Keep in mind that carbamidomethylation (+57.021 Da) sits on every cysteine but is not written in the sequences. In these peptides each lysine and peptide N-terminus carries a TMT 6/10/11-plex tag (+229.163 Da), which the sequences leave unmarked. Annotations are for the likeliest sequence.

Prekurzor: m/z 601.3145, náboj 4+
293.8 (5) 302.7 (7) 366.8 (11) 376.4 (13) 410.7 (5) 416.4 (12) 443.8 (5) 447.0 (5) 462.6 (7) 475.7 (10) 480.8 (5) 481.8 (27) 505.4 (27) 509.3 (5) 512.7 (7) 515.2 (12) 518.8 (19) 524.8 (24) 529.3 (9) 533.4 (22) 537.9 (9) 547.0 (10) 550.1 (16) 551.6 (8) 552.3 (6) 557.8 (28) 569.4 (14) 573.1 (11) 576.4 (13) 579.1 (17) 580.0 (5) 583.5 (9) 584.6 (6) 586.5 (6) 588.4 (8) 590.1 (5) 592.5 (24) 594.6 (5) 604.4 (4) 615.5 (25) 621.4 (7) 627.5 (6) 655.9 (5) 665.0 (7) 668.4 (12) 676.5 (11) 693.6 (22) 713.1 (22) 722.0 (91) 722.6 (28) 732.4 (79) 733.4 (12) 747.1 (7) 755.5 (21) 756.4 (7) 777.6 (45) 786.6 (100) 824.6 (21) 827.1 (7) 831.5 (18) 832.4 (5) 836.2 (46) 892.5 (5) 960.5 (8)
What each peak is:
  376.4 y1+
  505.4 y2+
  668.4 y3+
  755.5 y4+
  892.5 y5+
  447.0 y5++
  547.0 y7++
  615.5 y8++
  665.0 y9++
  693.6 y10++
  722.0 y11++
  786.6 y12++
  836.2 y13++
  533.4 b3+
  604.4 b4+
  732.4 b5+
  831.5 b6+
  960.5 b7+
  537.9 b9++
  824.6 b14++
  713.1 y11-H2O++
  777.6 y12-H2O++
  576.4 a4+
  733.4 b5+ isotope
  756.4 y4+ isotope
  832.4 b6+ isotope
Peptide call: TSS[Formyl]AQVEGGVHSLHSYEK
Probability: 35%
Other possibilities: TS[Formyl]SAQVEGGVHSLHSYEK (35%); T[Formyl]SSAQVEGGVHSLHSYEK (20%)
These differ only in where the modification sits.

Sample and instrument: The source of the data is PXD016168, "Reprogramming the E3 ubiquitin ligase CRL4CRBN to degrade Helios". Biological source: Homo sapiens. Recorded for this sample: run type: fraction series; strain: Jurkat; material: cells; health: T-cell acute lymphoblastic leukemia cell line; time: 4 hours; tmt channels: vehicle (DMSO) x3, ALV1 1 µM, ALV2 1 µM; fraction: 23. Proteolysis: trypsin. Run on Orbitrap Fusion Lumos, fragmented with CID. Fragment m/z values are accurate only to about 0.5.